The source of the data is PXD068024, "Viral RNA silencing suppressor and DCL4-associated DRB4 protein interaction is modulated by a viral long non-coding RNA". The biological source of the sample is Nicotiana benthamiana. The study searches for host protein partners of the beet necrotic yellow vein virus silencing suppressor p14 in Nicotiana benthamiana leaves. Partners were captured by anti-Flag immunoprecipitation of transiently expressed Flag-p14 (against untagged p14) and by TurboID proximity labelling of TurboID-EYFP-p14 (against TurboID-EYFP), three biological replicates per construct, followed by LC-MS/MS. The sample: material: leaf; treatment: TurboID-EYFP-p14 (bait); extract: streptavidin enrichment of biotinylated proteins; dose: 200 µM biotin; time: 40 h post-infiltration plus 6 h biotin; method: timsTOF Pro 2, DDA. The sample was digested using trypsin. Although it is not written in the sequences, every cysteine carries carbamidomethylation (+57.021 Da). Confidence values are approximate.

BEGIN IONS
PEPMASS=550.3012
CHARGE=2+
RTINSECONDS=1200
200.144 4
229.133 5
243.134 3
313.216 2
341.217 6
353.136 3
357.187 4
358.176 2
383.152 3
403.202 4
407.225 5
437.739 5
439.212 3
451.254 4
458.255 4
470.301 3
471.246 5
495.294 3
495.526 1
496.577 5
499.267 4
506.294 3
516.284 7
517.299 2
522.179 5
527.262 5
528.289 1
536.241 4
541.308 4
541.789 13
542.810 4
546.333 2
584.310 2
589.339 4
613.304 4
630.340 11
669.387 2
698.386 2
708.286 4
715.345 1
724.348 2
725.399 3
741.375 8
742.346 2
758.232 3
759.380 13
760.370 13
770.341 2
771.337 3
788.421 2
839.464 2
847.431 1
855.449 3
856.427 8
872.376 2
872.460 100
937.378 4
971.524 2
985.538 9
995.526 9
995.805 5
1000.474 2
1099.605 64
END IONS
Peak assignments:
403.202 → y3 +NNR
516.284 → y4 +L
630.340 → y5 +N
759.380 → y6 +E
872.460 → y7 +L
985.538 → y8 +I
341.217 → b3 +NIL
584.310 → b5 +EN
499.267 → y4-NH3
613.304 → y5-NH3
741.375 → y6-H2O
742.346 → y6-NH3
855.449 → y7-NH3
541.789 → parent-NH3++
243.134 → int LE
First choice: NILENLNNR [0.90]
Modified residues: none | Mass error: +8.8 ppm | Explained intensity: 45% | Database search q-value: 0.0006 | Precursor neutral mass: 1098.588 Da | Stretches of unproven order: N7-R9